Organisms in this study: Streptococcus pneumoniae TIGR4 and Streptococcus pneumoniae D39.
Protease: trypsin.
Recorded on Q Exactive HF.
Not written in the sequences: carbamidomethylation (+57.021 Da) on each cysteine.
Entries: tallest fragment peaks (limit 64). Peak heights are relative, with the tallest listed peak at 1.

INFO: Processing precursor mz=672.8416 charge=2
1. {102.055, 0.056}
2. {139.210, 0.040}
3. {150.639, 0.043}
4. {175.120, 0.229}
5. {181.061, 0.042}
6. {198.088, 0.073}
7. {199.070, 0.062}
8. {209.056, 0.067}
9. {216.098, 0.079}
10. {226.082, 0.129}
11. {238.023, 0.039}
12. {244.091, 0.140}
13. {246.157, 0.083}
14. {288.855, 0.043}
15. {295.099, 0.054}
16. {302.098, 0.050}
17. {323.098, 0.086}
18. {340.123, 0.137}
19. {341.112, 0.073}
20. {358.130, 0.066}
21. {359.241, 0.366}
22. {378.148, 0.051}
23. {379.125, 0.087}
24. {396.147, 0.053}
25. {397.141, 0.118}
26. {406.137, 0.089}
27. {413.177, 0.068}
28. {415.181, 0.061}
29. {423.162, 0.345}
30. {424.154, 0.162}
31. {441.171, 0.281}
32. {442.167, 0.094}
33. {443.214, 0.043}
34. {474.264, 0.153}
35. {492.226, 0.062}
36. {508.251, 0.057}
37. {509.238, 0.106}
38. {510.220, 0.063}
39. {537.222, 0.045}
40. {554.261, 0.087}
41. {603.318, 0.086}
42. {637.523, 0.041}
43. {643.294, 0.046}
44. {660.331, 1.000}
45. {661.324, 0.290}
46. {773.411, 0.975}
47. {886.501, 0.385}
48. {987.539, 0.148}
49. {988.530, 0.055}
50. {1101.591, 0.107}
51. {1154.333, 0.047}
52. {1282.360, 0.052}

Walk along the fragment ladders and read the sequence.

The precursor sits at m/z 672.8416 with charge 2+, so the neutral mass is 1343.669 Da.

Take water plus a proton (19.018) as the start and read the y series from the C-terminus:
y1 175.120: +156.102 = R
y2 246.157: +71.037 = A
y3 359.241: +113.084 = L/I
y4 474.264: +115.023 = D
y5 603.318: +129.054 = E
y6 660.331: +57.013 = G
y7 773.411: +113.080 = L/I
y8 886.501: +113.090 = L/I
y9 987.539: +101.038 = T
y10 1101.591: +114.052 = N
MH+ exceeds the last y ion by 243.08, corresponding to possibly D + Q, or E + N, or G + W

In the b series, reading runs from the N-terminus and begins at a proton (1.007):
b2 244.091: +243.084 = possibly D + Q, or E + N, or G + W
b3 358.130: +114.039 = N

These steps get as far as <gap 243.084>NTLLGEDLAR, leaving the gaps open. Leu and Ile weigh the same, so both are written L.

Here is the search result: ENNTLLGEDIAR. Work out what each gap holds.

- EN: calculated 243.086, observed 243.084
Total: 1343.668 Da calculated, 1343.669 Da from the precursor.

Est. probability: 99%
Peak identities: a1 = 102.055, y1 = 175.120, a2 = 216.098, b2-H2O = 226.082, b2 = 244.091, y2 = 246.157, int GED = 302.098, b3-H2O = 340.123, b3-NH3 = 341.112, b3 = 358.130, y3 = 359.241, int LGED = 415.181, b4-H2O = 441.171, y4 = 474.264, b5-H2O = 554.261, y5 = 603.318, y6-NH3 = 643.294, y6 = 660.331, y7 = 773.411, y8 = 886.501, y9 = 987.539, y10 = 1101.591